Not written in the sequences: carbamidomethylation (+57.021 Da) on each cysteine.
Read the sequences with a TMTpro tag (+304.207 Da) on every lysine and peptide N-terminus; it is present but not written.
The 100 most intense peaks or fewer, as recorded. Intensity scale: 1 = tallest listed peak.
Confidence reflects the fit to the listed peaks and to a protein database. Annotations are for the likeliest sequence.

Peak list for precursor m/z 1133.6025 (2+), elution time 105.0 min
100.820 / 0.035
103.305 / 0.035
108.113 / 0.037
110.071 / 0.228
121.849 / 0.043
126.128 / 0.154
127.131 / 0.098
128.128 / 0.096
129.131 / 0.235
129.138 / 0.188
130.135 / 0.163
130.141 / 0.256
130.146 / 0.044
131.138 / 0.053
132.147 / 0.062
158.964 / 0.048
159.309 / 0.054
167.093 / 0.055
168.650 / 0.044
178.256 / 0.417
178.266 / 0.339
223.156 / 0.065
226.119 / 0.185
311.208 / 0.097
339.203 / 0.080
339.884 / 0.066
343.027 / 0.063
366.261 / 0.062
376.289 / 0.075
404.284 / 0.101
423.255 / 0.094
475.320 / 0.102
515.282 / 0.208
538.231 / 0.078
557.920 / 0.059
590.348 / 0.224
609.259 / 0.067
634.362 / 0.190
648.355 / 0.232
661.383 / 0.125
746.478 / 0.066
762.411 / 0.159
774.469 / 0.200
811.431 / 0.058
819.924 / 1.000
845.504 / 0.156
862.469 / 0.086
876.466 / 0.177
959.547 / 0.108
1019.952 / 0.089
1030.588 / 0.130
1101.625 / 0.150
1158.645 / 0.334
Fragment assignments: y6+ at 515.282, b1+ at 404.284, b2+ at 475.320, b3+ at 590.348, b4+ at 661.383, b5+ at 774.469, b6+ at 845.504, b7+ at 959.547, b8+ at 1030.588, b9+ at 1101.625, b10+ at 1158.645, b11++ at 648.355, b13++ at 762.411, b14++ at 819.924, b15++ at 876.466, a1+ at 376.289, a5+ at 746.478, int PGA at 226.119, int LPGA at 339.203, immonium H at 110.071, reporter at 126.128, reporter at 127.131, reporter at 128.128, reporter at 129.131, reporter at 129.138, reporter at 130.135, reporter at 130.141, reporter at 130.146, reporter at 131.138, reporter at 132.147
Sequences that fit:
#1 VADALANAAGHLDDLPGALSA	0.99
Modifications: only the fixed ones
Error: -0.9 ppm
Explained intensity: 71%
Bonds covered: 14 of 20
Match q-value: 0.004
Neutral mass: 2265.190 Da
Cleavage: one end was not made by the enzyme
Order taken from the database: L12-D13, P16-A21

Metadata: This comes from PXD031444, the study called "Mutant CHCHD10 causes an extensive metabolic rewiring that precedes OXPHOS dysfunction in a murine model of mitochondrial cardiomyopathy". Sample species: Mus musculus. The sample: material: heart. Proteins were subjected to digestion with trypsin. The fragmentation method was HCD, and the measurements were made on Orbitrap Fusion Lumos.